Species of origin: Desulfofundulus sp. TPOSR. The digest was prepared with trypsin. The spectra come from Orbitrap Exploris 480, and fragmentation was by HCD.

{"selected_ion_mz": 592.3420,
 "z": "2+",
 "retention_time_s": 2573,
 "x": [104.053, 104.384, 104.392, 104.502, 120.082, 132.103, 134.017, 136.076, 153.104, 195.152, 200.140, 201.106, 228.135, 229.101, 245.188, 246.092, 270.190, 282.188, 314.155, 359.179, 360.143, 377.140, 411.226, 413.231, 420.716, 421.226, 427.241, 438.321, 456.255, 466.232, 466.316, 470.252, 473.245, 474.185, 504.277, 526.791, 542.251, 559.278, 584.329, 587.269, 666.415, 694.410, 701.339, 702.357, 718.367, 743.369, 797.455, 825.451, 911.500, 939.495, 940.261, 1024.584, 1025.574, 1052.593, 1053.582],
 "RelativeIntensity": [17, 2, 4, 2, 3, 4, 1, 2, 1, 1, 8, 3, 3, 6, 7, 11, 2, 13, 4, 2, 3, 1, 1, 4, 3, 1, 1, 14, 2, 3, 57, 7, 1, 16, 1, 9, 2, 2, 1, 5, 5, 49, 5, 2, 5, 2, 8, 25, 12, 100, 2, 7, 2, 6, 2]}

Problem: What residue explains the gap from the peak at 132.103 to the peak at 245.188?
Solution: Gap 113.085: leucine or isoleucine (L/I), residue mass 113.084.

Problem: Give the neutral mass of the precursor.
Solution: The calculation (m/z − 1.00728) × 2 returns 1182.669 Da.

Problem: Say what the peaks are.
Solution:
y1 132.103
y2 245.188
y6 718.367
b2 270.190
b4 466.316
b5²⁺ 282.188
b6 694.410
b7 825.451
b7²⁺ 413.231
b8 939.495
b8²⁺ 470.252
b9 1052.593
b9²⁺ 526.791
y4-NH3 473.245
y6-NH3 701.339
a4 438.321
a6 666.415
a7 797.455
a8 911.500
a9 1024.584
NI-CO internal 200.140
PM-CO internal 201.106
NI internal 228.135
PM internal 229.101
MN internal 246.092
MNI internal 359.179
PMM internal 360.143
PMMN internal 474.185
PMMNI internal 587.269
M immonium 104.053

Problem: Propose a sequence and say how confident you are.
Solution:
  RLPVPMMNIL (confident, 99%)

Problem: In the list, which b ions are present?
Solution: b2, b4, b5, b6, b7, b8 and b9.

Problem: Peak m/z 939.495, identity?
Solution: The identity of the m/z 939.495 peak is b8: the first 8 residues (RLPVPMMN), charge 1+.

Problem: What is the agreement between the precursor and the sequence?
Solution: theoretical_mz=592.3381; error=+6.5 ppm.